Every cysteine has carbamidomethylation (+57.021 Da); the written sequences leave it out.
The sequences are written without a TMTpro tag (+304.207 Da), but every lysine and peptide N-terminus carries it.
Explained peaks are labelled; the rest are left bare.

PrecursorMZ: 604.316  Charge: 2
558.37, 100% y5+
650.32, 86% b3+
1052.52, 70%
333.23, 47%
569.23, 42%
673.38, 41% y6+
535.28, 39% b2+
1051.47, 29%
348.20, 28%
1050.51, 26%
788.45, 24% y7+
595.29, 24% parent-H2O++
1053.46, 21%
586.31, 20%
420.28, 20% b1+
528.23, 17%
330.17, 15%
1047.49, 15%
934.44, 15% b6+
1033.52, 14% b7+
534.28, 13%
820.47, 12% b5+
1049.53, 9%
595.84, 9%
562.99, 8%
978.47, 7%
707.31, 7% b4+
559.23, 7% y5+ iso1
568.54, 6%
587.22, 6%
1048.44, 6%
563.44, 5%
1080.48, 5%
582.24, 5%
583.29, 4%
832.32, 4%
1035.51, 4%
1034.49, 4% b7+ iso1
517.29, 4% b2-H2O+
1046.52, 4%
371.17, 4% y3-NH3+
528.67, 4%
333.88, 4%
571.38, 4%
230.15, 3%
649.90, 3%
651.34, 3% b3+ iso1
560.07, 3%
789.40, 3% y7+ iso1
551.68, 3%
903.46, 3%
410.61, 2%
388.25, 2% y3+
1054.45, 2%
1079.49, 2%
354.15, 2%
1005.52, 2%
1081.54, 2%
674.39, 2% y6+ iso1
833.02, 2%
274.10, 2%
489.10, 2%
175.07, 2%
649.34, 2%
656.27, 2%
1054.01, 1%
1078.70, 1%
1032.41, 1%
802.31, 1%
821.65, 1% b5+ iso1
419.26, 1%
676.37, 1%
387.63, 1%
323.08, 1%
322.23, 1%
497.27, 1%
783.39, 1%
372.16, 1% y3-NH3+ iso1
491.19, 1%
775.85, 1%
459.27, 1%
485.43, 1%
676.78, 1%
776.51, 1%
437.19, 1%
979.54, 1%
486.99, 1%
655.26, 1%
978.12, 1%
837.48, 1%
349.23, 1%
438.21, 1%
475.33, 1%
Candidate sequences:
1) DDDGLNVR - almost certain
Theoretical neutral mass: 1206.6165 Da

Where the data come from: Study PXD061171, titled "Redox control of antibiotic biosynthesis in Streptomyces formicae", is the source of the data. The sample was taken from Streptomyces formicae. The peptides result from digestion with trypsin. Acquisition: CID on Orbitrap Eclipse. Fragment m/z values are accurate only to about 0.5.